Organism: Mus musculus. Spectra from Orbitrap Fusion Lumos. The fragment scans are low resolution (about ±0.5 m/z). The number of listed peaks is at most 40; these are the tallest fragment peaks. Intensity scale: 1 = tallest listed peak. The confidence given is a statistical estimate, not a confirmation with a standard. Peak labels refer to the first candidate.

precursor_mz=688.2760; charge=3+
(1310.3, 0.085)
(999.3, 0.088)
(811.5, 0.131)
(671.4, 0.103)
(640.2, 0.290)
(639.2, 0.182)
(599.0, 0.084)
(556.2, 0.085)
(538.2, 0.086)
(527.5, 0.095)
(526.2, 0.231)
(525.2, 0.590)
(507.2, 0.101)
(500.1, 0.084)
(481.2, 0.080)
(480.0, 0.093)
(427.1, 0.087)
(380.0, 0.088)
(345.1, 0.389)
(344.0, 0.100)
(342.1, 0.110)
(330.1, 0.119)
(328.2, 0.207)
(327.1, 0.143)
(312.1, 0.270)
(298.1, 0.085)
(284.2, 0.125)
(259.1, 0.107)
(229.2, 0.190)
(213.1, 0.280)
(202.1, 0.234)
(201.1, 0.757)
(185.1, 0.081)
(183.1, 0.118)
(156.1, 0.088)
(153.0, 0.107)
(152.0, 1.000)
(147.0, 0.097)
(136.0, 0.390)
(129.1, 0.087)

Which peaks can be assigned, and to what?
- y1, 147.0
- y2, 284.2
- y5, 525.2
- y6, 640.2
- y9, 999.3
- y9^2, 500.1
- b2, 229.2
- b3, 344.0
- b5, 556.2
- y1-H2O, 129.1
- y5-H2O, 507.2
- b5-H2O, 538.2
- a2, 201.1
- y15-H3PO4^2 or y14^2, 811.5
- y5 iso1, 526.2

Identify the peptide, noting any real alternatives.
DLDPDVVT(ph)EDEDDPGSHK [99%]

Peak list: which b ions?
b2, b3 and b5.

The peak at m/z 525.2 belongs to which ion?
The m/z 525.2 peak is y5, meaning the last 5 residues (PGSHK), charge 1+.

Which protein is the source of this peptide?
Bromodomain adjacent to zinc finger domain protein 1A (Baz1a, O88379), residues 725 to 742.